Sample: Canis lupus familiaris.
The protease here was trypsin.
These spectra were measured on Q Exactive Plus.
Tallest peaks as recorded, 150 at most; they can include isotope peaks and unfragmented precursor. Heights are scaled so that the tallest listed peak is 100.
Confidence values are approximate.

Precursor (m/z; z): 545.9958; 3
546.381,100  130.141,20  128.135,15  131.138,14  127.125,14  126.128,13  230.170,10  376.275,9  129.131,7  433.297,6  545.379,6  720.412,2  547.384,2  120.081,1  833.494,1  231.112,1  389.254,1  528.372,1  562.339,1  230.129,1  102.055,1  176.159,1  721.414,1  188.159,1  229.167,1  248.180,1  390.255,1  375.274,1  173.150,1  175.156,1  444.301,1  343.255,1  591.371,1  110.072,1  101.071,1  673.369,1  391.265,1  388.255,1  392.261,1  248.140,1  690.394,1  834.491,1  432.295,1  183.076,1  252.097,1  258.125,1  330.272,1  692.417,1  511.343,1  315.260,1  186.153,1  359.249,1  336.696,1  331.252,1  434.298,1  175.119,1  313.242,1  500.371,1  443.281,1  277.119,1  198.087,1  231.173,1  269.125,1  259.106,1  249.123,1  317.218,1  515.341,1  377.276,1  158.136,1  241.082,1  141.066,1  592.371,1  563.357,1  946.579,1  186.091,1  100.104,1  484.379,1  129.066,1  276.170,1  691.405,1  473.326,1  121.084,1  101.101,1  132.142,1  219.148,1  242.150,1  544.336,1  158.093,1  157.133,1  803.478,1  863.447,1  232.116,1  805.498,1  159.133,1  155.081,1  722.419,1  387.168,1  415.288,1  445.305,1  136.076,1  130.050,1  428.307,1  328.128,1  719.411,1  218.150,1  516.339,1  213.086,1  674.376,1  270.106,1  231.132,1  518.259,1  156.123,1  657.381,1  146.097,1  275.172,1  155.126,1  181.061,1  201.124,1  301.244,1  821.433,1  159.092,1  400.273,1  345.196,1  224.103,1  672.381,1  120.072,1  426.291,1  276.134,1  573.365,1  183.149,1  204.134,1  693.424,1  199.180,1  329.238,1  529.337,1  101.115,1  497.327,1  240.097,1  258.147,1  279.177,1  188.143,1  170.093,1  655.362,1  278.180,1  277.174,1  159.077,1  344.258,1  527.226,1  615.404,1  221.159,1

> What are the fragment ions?
101.071 = immonium Q | 102.055 = immonium E | 120.081 = immonium F | 121.084 = immonium F isotope | 126.128 = reporter ion | 127.125 = reporter ion | 128.135 = reporter ion | 129.131 = reporter ion | 130.141 = reporter ion | 131.138 = reporter ion | 132.142 = reporter ion isotope | 230.170 = whole tag | 231.112 = TF-H2O internal | 231.173 = whole tag isotope | 232.116 = TF-H2O internal isotope | 242.150 = LQ internal | 249.123 = TF internal | 259.106 = FE-H2O internal | 277.119 = FE internal | 315.260 = a1 | 336.696 = y4-H2O^2+ | 343.255 = b1 | 344.258 = b1 isotope | 359.249 = y1-NH3 | 376.275 = y1 | 377.276 = y1 isotope | 415.288 = y2-H2O | 426.291 = b2-H2O | 433.297 = y2 | 434.298 = y2 isotope | 444.301 = b2 | 445.305 = b2 isotope | 562.339 = y3 | 573.365 = b3-H2O | 591.371 = b3 | 592.371 = b3 isotope | 672.381 = y4-H2O | 673.369 = y4-NH3 | 674.376 = y4-NH3 isotope | 690.394 = y4 | 692.417 = a4 | 693.424 = a4 isotope | 720.412 = b4 | 721.414 = b4 isotope | 722.419 = b4 2nd isotope | 803.478 = y5 | 805.498 = a5 | 833.494 = b5 | 834.491 = b5 isotope | 946.579 = b6

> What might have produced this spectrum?
[+229.1629]-ITFELLQEGK[+229.1629] [confident, 99%]

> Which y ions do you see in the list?
y1, y2, y3, y4 and y5.

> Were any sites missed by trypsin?
No missed cleavages.